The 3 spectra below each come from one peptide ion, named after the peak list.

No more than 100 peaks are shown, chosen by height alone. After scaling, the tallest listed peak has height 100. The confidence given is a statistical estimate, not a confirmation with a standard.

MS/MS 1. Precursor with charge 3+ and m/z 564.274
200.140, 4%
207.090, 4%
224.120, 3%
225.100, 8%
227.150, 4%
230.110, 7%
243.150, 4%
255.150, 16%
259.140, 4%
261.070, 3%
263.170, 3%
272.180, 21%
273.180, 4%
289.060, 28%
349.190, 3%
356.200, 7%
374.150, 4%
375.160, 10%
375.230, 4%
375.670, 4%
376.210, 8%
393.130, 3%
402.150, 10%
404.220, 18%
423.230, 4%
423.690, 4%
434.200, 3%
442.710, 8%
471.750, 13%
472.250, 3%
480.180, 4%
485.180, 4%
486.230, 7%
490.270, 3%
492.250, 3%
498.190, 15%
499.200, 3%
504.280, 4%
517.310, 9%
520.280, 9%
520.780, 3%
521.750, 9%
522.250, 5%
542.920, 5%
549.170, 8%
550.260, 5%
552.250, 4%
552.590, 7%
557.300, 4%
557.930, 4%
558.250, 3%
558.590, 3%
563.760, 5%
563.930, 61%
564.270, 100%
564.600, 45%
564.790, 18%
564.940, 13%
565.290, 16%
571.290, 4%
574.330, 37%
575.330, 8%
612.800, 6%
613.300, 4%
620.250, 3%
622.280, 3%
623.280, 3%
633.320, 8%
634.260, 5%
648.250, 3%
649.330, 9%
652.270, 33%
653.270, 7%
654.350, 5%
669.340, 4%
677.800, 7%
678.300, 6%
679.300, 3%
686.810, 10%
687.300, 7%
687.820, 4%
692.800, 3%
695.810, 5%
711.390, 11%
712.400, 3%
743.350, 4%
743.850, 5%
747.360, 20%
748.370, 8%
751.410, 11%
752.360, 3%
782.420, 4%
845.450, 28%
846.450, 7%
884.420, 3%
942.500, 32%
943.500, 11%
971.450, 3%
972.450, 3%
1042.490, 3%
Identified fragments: 550.260 [y5], 649.330 [y6 +V], 845.450 [y8 +PV], 423.230 [y8 2+], 942.500 [y9 +P], 471.750 [y9 2+], 520.280 [y10 2+ +P], 225.100 [b2 +HS], 498.190 [b5 +ASD], 652.270 [b7 +PG], 375.160 [b8 2+ +P], 423.690 [b9 2+ +P], 1042.490 [b11 +PV], 521.750 [b11 2+], 571.290 [b12 2+ +V], 207.090 [b2-H2O], 480.180 [b5-H2O], 634.260 [b7-H2O], 349.190 [internal-PGPP], 472.250 [y9 2+ isotope], 520.780 [y10 2+ isotope], 522.250 [b11 2+ isotope], 653.270 [b7 isotope], 846.450 [y8 isotope], 943.500 [y9 isotope]
Top candidate: HSASDPGPPPVVNSSSR (confidence 0.99)
Taxon: Rattus norvegicus
Precursor neutral mass: 1689.800 Da

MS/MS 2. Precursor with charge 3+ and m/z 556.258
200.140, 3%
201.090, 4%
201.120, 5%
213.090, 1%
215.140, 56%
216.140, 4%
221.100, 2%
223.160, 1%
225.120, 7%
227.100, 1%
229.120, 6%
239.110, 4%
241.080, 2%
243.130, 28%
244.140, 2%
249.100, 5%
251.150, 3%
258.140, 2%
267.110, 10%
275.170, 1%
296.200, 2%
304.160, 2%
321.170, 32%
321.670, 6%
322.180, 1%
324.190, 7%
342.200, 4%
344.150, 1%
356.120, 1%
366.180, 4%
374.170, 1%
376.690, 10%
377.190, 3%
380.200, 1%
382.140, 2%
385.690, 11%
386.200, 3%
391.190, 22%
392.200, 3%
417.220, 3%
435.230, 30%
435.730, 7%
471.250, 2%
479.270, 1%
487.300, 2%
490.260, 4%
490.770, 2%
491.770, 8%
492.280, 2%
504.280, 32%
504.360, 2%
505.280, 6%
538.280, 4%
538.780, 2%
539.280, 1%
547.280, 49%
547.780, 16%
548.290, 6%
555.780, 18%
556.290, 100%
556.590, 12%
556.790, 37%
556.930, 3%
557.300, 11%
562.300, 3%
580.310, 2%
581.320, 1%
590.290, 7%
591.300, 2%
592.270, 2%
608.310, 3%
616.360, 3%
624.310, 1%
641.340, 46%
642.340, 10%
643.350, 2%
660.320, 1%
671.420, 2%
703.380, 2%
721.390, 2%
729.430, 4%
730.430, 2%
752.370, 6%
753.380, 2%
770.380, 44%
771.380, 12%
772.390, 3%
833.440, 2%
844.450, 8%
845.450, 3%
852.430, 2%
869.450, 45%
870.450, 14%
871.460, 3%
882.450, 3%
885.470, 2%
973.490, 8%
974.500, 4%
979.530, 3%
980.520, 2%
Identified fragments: 275.170 [y2 +QK], 616.360 [y5 +VEI], 882.450 [y7 +EH], 979.530 [y8 +P], 490.260 [y8 2+], 547.280 [y9 2+ +N], 201.090 [b2 +AE], 258.140 [y2-NH3], 538.280 [y9-H2O 2+], 660.320 [y11-H2O 2+], 538.780 [y9-H2O 2+ isotope], 539.280 [y9-H2O 2+ 2nd isotope], 547.780 [y9 2+ isotope]
Top candidate: AEEEDNPEHVEIQK (confidence 0.90)
Taxon: Rattus norvegicus
Precursor neutral mass: 1665.752 Da

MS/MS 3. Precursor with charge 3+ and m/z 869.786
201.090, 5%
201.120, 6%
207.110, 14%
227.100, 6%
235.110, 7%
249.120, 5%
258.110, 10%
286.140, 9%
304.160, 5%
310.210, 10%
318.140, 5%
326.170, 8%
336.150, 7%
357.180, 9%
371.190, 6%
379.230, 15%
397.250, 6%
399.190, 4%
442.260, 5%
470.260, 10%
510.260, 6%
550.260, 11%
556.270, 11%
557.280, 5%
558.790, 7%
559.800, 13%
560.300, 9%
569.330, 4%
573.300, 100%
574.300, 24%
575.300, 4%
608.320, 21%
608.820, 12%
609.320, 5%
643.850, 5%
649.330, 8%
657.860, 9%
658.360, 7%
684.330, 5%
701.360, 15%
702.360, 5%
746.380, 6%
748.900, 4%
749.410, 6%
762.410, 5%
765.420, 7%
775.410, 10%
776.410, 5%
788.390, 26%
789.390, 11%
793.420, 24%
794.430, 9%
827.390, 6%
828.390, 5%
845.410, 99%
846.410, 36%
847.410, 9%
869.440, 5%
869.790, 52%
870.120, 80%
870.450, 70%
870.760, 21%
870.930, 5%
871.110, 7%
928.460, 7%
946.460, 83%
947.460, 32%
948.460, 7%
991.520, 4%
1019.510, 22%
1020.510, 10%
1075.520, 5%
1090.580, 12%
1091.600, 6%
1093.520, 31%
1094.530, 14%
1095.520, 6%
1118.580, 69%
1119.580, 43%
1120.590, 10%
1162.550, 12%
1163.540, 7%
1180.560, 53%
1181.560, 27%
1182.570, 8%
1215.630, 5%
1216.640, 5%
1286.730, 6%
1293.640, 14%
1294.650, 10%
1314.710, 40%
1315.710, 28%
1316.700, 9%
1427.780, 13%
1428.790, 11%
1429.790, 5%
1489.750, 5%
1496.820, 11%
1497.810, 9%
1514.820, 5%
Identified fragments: 304.160 [y2 +ER], 573.300 [y5 +PTA], 701.360 [y6 +Q], 788.390 [y7 +S], 845.410 [y8 +G], 946.460 [y9 +T], 1093.520 [y10 +F], 1180.560 [y11 +S], 1293.640 [y12 +I], 1489.750 [y14 +PV], 286.140 [b3 +VGE], 357.180 [b4 +A], 470.260 [b5 +L], 569.330 [b6 +V], 793.420 [b8 +SH], 1019.510 [b10 +PE], 510.260 [b10 2+], 1118.580 [b11 +V], 559.800 [b11 2+], 1215.630 [b12 +P], 608.320 [b12 2+], 1314.710 [b13 +V], 657.860 [b13 2+], 1427.780 [b14 +I], 1514.820 [b15 +S], 556.270 [y5-NH3], 684.330 [y6-NH3], 827.390 [y8-H2O], 928.460 [y9-H2O], 1075.520 [y10-H2O], 1162.550 [y11-H2O], 775.410 [b8-H2O], 1496.820 [b15-H2O], 748.900 [b15-H2O 2+], 765.420 [a8], 991.520 [a10], 869.790 [precursor 3+], 258.110 [internal-GEA], 310.210 [internal-PVI], 326.170 [internal-PEV], 371.190 [internal-GEAL], 399.190 [internal-PTAE], 560.300 [b11 2+ isotope], 574.300 [y5 isotope], 575.300 [y5 2nd isotope], 608.820 [b12 2+ isotope], 609.320 [b12 2+ 2nd isotope], 658.360 [b13 2+ isotope], 702.360 [y6 isotope], 776.410 [b8-H2O isotope], 789.390 [y7 isotope], 794.430 [b8 isotope], 828.390 [y8-H2O isotope], 846.410 [y8 isotope], 847.410 [y8 2nd isotope], 870.120 [precursor 3+ isotope], 870.450 [precursor 3+ 2nd isotope], 947.460 [y9 isotope], 948.460 [y9 2nd isotope], 1020.510 [b10 isotope], 1094.530 [y10 isotope], 1119.580 [b11 isotope], 1120.590 [b11 2nd isotope], 1181.560 [y11 isotope], 1182.570 [y11 2nd isotope], 1216.640 [b12 isotope], 1294.650 [y12 isotope], 1315.710 [b13 isotope], 1428.790 [b14 isotope], 1429.790 [b14 2nd isotope]
Top candidate: VGEALVSHPEVPVISFTGSQPTAER (confidence 0.99)
Precursor neutral mass: 2606.336 Da

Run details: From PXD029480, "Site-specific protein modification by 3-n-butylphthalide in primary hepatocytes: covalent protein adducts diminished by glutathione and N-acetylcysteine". Sample species: Rattus norvegicus. Protein cleavage by trypsin. Spectra from Q Exactive HF-X.